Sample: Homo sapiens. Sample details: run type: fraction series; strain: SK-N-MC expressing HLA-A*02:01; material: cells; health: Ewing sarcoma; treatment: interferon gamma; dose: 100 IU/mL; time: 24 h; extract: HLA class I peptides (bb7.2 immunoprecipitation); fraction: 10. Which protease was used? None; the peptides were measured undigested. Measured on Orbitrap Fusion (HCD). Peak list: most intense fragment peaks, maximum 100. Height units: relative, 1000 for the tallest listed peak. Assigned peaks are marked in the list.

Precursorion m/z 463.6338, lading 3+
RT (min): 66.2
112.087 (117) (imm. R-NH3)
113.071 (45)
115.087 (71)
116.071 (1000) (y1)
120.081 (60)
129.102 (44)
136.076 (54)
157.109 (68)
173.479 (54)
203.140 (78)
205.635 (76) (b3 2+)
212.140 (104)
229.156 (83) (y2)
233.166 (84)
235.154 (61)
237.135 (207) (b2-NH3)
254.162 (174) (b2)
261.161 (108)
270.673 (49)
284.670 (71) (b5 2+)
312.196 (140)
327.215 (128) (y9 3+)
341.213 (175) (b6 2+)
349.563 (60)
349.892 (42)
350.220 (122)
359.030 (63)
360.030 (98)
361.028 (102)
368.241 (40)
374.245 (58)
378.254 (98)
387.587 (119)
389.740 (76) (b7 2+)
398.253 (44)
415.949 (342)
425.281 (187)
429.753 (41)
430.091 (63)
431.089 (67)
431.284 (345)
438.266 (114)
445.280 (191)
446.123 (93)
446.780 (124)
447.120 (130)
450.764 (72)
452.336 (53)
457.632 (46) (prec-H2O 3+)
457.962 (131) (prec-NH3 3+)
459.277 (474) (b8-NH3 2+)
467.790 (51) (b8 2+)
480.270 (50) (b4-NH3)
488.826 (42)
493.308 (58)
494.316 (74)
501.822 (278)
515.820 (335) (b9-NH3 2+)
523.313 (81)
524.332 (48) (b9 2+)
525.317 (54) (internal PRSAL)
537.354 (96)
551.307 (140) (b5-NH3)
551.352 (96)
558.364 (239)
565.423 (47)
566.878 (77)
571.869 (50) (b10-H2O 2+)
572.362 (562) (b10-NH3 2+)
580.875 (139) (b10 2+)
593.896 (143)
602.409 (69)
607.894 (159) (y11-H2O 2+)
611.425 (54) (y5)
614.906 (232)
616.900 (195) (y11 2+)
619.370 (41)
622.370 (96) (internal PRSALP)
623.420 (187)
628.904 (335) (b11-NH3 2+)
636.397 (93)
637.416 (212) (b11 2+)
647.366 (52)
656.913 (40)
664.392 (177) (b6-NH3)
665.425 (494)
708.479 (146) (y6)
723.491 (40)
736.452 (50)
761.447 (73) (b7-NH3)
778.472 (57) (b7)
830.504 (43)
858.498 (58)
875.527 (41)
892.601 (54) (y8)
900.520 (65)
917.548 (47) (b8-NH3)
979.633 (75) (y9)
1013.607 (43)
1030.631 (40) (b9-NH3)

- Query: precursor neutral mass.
  Applying (m/z − 1.00728) × 3 yields 1387.880 Da.

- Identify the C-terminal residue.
  P = proline.

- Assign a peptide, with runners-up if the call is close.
  RPRSALPRLLLP - 0.99